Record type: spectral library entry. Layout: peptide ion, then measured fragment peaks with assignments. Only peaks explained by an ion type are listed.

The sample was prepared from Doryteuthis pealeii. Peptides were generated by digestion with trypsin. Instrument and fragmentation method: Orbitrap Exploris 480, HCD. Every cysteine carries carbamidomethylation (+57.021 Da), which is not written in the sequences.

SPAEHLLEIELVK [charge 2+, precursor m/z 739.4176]
157.097	56	a(2)
185.092	45	b(2)
238.119	29	b(3)-H2O
246.182	55	y(2)
256.129	41	b(3)
522.231	30	b(5)
635.316	52	b(6)
748.398	33	b(7)
843.518	57	y(7)
877.441	80	b(8)
956.604	44	y(8)
990.526	44	b(9)
1093.664	32	y(9)
1119.569	100	b(10)
1232.654	33	b(11)
Estimated probability: 99%

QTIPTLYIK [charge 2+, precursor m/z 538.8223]
129.102	48	y(1)-H2O
130.086	38	y(1)-NH3
136.076	62	immonium Y
147.113	64	y(1)
171.113	10	internal PT-CO
181.097	16	internal PT-H2O
199.108	22	internal PT
202.118	14	a(2)
212.103	52	b(2)-H2O
213.087	10	b(2)-NH3
230.113	22	b(2)
249.160	12	internal LY-CO
260.197	35	y(2)
277.155	12	internal LY
294.181	27	internal TIP-H2O
312.192	35	internal TIP
325.187	22	b(3)-H2O
367.726	37	y(6)++
378.202	9	internal TLY
423.261	23	y(3)
475.255	50	internal PTLY
529.817	10	parent-H2O++
536.345	16	y(4)
588.339	18	internal PTLYI
636.372	23	b(6)-H2O
637.391	27	y(5)
734.445	100	y(6)
799.435	21	b(7)-H2O
847.527	16	y(7)
Estimated probability: 99%

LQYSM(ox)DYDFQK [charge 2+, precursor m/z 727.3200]
214.155	8	a(2)
223.108	5	internal YS-CO
225.123	41	b(2)-NH3
235.075	7	internal SM(ox)
242.150	100	b(2)
251.103	6	internal YS
257.161	11	y(2)-H2O
258.145	21	y(2)-NH3
263.070	5	internal M(ox)D
275.172	13	y(2)
276.134	11	internal FQ
279.098	5	internal DY
350.102	9	internal SM(ox)D
387.203	6	b(3)-H2O
394.125	7	internal DYD
405.213	6	b(3)
422.240	35	y(3)
513.163	8	internal YSM(ox)D
537.267	23	y(4)
541.156	7	internal M(ox)DYD
661.772	6	y(10)-H2O++
700.330	29	y(5)
815.357	24	y(6)
898.393	11	y(7)-CH4SO
962.392	10	y(7)
985.427	34	y(8)-CH4SO
1049.426	26	y(8)
1148.489	58	y(9)-CH4SO
1212.488	30	y(9)
Estimated probability: 99%

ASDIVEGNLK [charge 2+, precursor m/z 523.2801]
129.102	55	y(1)-H2O
130.086	30	y(1)-NH3
131.082	51	a(2)
141.066	25	b(2)-H2O
147.113	60	y(1)
159.077	35	b(2)
172.072	9	internal GN
201.123	69	internal DI-CO
203.066	9	internal SD
229.118	45	internal DI
256.093	68	b(3)-H2O
260.197	28	y(2)
274.103	71	b(3)
301.114	21	internal EGN
400.183	15	internal VEGN
431.262	46	y(4)
542.293	12	y(5)-H2O
560.304	63	y(5)
659.373	100	y(6)
772.456	22	y(7)
887.482	22	y(8)
Estimated probability: 99%

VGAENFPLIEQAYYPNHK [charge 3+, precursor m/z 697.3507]
157.097	46	b(2)
183.149	33	internal PL-CO
201.087	13	internal AE
211.144	44	internal PL
228.134	18	b(3)
240.098	16	internal EQ-H2O
244.093	13	internal EN
258.110	14	internal EQ
266.162	15	y(2)-H2O
284.172	29	y(2)
324.228	12	internal PLI
349.162	13	internal PNH
358.210	12	internal FPL
453.271	13	internal PLIE
478.240	24	y(4)-NH3
495.268	100	y(4)
618.289	19	b(6)
658.331	38	y(5)
736.880	12	y(12)++
821.394	27	y(6)
828.426	22	b(8)
892.431	33	y(7)
1003.465	19	y(8)-NH3
1020.492	14	y(8)
1149.531	29	y(9)
1262.618	17	y(10)
1472.755	18	y(12)
Estimated probability: 99%